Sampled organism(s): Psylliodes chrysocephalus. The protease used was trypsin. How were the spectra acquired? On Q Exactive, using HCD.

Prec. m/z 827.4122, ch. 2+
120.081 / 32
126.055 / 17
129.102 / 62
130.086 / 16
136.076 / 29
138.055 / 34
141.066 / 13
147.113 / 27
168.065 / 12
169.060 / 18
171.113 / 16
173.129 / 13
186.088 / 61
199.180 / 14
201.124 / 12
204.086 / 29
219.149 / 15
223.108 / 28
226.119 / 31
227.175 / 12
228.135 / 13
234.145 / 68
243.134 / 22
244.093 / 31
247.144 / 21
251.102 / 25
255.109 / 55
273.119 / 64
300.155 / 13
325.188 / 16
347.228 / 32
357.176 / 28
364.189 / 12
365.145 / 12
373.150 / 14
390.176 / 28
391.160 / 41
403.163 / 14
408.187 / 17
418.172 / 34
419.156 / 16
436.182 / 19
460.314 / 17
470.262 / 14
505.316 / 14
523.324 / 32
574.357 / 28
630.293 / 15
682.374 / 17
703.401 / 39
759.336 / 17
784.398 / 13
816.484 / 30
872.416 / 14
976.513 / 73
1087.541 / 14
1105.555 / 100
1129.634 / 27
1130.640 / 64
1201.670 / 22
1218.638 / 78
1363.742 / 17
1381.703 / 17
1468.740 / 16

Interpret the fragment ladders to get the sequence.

The precursor has m/z 827.4122 and charge 2+, which gives a neutral mass of 1652.810 Da.

y series (read from the C-terminus; start 19.018, water plus a proton):
y1 147.113: +128.095 = K
y2 234.145: +87.032 = S
y3 347.228: +113.083 = L/I
y4 460.314: +113.086 = L/I
y5 574.357: +114.043 = N
y6 703.401: +129.044 = E
y7 816.484: +113.083 = L/I
y8 976.513: +160.029 = C(+57.02)
y9 1105.555: +129.042 = E
y10 1218.638: +113.083 = L/I
y11 1381.703: +163.065 = Y
y12 1468.740: +87.037 = S
Spacing between the final y ion and MH+: 185.08 = possibly A + N, or G + Q (order not shown)

b ladder from the N-terminus, baseline proton = 1.007:
b2 186.088: +185.081 = possibly A + N, or G + Q (order not shown)
b3 273.119: +87.031 = S
b4 436.182: +163.063 = Y

What the steps support is {185.081}SYLEC[+57.0215]LENLLSK; they leave the rest open. Mass does not tell L from I, so L stands for either.

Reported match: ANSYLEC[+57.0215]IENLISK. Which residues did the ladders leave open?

185.081: AN, 185.080 by calculation
The peptide's calculated mass is 1652.808 Da.

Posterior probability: 0.99
Fragment assignments:
147.113,y1
234.145,y2
347.228,y3
460.314,y4
574.357,y5
703.401,y6
816.484,y7
976.513,y8
1105.555,y9
1218.638,y10
1381.703,y11
1468.740,y12
186.088,b2
273.119,b3
436.182,b4
129.102,y1-H2O
130.086,y1-NH3
1087.541,y9-H2O
169.060,b2-NH3
255.109,b3-H2O
418.172,b4-H2O
419.156,b4-NH3
408.187,a4
173.129,internal IS-CO
199.180,internal LI-CO
201.124,internal IS
223.108,internal SY-CO
227.175,internal LI
228.135,internal NL
243.134,internal LE
244.093,internal EN
251.102,internal SY
357.176,internal IEN
364.189,internal SYL
365.145,internal NSY
403.163,internal LEC[+57.0215]
470.262,internal IENL
136.076,imm(Y)